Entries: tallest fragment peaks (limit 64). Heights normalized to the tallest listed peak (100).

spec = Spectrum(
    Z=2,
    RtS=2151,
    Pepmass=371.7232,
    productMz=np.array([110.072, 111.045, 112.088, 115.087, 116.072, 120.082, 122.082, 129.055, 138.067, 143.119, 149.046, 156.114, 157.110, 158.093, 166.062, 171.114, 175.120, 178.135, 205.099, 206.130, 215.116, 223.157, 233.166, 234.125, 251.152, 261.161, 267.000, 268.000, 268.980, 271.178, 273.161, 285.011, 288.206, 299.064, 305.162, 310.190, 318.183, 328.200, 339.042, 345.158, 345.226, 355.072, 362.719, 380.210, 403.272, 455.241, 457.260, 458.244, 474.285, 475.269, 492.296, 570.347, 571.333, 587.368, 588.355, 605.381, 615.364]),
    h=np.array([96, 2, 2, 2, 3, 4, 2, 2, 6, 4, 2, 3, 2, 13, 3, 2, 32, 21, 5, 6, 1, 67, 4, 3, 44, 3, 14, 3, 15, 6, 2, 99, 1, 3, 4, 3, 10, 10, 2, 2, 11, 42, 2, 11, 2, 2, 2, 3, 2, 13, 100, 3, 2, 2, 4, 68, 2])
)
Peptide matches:
- HLFGLR: firm
Modifications: none
Chemical formula: C35H55N11O7
Theoretical neutral mass: 741.4286 Da
Mass error: +4.4 ppm
Explained intensity: 67%
Bond coverage: 5 of 5
Fragment assignments: 175.120 is y1 | 288.206 is y2 | 345.226 is y3 | 492.296 is y4 | 605.381 is y5 | 251.152 is b2 | 455.241 is b4 | 157.110 is y1-H2O | 158.093 is y1-NH3 | 271.178 is y2-NH3 | 328.200 is y3-NH3 | 474.285 is y4-H2O | 475.269 is y4-NH3 | 588.355 is y5-NH3 | 380.210 is b3-H2O | 223.157 is a2 | 362.719 is p-H2O(2+) | 143.119 is internal GL-CO | 171.114 is internal GL | 205.099 is internal FG | 233.166 is internal LF-CO | 261.161 is internal LF | 318.183 is internal LFG | 110.072 is imm H | 112.088 is imm R-NH3 | 120.082 is imm F

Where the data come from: Material from Homo sapiens was analysed. Protein digestion was performed with trypsin. MS/MS fragmentation: HCD.